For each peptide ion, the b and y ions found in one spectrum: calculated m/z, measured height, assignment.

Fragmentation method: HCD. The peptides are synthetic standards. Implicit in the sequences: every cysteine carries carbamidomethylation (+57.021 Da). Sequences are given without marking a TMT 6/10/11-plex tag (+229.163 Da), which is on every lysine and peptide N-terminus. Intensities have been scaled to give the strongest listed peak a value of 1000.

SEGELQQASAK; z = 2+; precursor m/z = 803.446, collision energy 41
317.20 ... 210 b1, 376.28 ... 570 y1, 446.24 ... 380 b2, 447.31 ... 330 y2, 503.27 ... 160 b3
534.34 ... 420 y3, 605.38 ... 400 y4, 632.31 ... 1000 b4, 733.44 ... 280 y5, 745.39 ... 440 b5
861.50 ... 200 y6, 873.45 ... 470 b6, 974.58 ... 180 y7, 1001.51 ... 430 b7, 1072.55 ... 260 b8
1159.58 ... 190 b9, 1160.65 ... 130 y9, 1230.62 ... 50 b10

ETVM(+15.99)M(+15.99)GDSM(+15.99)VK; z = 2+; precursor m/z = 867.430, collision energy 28
359.21 ... 500 b1, 376.28 ... 667 y1, 460.26 ... 333 b2, 475.34 ... 167 y2, 559.33 ... 500 b3
709.41 ... 1000 y4, 1025.45 ... 500 b7

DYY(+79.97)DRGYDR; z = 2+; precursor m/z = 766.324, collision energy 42
175.12 ... 1000 y1, 290.15 ... 60 y2, 333.67 ... 40 y5 2+, 345.20 ... 590 b1, 453.21 ... 80 y3
508.26 ... 190 b2, 510.23 ... 360 y4, 511.71 ... 70 b5 2+, 540.22 ... 30 b6 2+, 594.23 ... 50 y8 2+
621.76 ... 50 b7 2+, 666.33 ... 40 y5, 679.27 ... 260 b8 2+, 751.29 ... 90 b3, 866.32 ... 230 b4
1242.50 ... 40 b7, 1357.53 ... 80 b8